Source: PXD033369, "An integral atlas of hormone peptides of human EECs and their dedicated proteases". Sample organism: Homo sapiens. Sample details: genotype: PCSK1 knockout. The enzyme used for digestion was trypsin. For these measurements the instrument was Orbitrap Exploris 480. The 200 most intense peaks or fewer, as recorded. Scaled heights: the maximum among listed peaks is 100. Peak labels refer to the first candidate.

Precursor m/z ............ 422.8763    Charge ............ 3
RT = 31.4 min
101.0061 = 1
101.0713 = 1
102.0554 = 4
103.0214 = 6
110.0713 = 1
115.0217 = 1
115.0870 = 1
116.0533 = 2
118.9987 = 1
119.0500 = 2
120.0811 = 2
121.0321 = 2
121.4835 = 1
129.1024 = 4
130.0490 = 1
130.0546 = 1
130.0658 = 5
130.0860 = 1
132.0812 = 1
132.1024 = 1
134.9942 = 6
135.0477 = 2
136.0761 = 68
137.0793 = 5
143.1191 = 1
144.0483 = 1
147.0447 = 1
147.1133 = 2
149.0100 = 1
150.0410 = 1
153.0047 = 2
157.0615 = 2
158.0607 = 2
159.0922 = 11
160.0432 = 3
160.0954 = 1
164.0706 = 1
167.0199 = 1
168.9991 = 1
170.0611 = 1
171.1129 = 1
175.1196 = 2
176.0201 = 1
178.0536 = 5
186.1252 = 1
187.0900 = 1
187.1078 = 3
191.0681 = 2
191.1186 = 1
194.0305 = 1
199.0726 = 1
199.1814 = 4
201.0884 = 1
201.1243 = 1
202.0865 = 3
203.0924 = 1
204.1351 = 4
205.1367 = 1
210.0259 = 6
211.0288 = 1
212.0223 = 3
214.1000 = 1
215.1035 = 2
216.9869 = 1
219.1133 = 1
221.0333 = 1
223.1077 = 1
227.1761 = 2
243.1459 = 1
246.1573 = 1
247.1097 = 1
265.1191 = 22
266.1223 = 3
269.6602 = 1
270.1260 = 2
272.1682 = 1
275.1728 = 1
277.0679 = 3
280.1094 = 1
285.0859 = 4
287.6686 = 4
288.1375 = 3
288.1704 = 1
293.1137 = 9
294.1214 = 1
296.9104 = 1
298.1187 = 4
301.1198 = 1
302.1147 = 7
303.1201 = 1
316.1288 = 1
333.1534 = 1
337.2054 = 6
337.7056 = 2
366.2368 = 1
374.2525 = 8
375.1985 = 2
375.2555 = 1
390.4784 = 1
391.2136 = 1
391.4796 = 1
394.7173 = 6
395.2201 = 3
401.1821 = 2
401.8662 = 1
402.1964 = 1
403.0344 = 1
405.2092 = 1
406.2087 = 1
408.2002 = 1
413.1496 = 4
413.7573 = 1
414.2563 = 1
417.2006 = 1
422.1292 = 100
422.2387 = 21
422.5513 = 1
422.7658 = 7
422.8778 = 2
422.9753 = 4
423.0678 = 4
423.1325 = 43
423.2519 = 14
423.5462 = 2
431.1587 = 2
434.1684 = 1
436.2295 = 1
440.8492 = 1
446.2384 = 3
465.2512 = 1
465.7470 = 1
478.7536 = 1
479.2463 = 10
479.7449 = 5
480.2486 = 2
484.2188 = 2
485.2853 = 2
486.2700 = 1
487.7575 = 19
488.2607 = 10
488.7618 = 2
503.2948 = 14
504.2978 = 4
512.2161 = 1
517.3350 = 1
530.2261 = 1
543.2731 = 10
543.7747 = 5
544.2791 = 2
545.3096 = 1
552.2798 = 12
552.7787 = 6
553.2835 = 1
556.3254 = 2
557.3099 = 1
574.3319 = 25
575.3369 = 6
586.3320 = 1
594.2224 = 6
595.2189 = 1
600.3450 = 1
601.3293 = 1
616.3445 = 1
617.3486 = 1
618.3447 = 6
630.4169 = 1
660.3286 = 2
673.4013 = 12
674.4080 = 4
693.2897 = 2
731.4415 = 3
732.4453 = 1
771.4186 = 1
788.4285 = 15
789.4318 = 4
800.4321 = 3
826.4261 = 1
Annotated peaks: 147.1133 -> y1 +K, 374.2525 -> y3 +AR, 503.2948 -> y4 +E, 574.3319 -> y5 +A, 287.6686 -> y5++, 673.4013 -> y6 +V, 337.2054 -> y6++, 788.4285 -> y7 +D, 394.7173 -> y7++, 487.7575 -> y8++ +W, 552.2798 -> y9++ +E, 293.1137 -> b2 +YE, 594.2224 -> b4 +WD, 693.2897 -> b5 +V, 129.1024 -> y1-H2O, 130.0860 -> y1-NH3, 485.2853 -> y4-H2O, 486.2700 -> y4-NH3, 243.1459 -> y4-H2O++, 556.3254 -> y5-H2O, 557.3099 -> y5-NH3, 478.7536 -> y8-H2O++, 479.2463 -> y8-NH3++, 543.2731 -> y9-H2O++, 265.1191 -> a2, 417.2006 -> prec-NH3+++, 422.8778 -> prec+++, 143.1191 -> int. VA-CO, 171.1129 -> int. VA, 187.1078 -> int. DV-CO, 201.0884 -> int. AE, 215.1035 -> int. DV, 288.1375 -> int. EW-CO, 298.1187 -> int. EW-H2O, 302.1147 -> int. WD, 316.1288 -> int. EW, 401.1821 -> int. WDV, 413.1496 -> int. EWD-H2O, 431.1587 -> int. EWD, 530.2261 -> int. EWDV, 102.0554 -> E immonium, 136.0761 -> Y immonium, 159.0922 -> W immonium, 137.0793 -> Y immonium isotope, 160.0954 -> W immonium isotope, 266.1223 -> a2 isotope, 288.1704 -> y5++ isotope, 303.1201 -> int. WD isotope, 337.7056 -> y6++ isotope, 375.2555 -> y3 isotope, 395.2201 -> y7++ isotope, 479.7449 -> y8-NH3++ isotope, 480.2486 -> y8-NH3++ 2nd isotope, 488.2607 -> y8++ isotope, 488.7618 -> y8++ 2nd isotope, 504.2978 -> y4 isotope, 543.7747 -> y9-H2O++ isotope, 544.2791 -> y9-H2O++ 2nd isotope, 552.7787 -> y9++ isotope, 553.2835 -> y9++ 2nd isotope, 575.3369 -> y5 isotope, 674.4080 -> y6 isotope, 789.4318 -> y7 isotope
Peptide: YEWDVAEARK 99%
Explained intensity: 51% | Bonds covered: 8 of 9 | Species: Homo sapiens | Observed mass: 1265.607 Da | Stretches of unproven order: A8-R9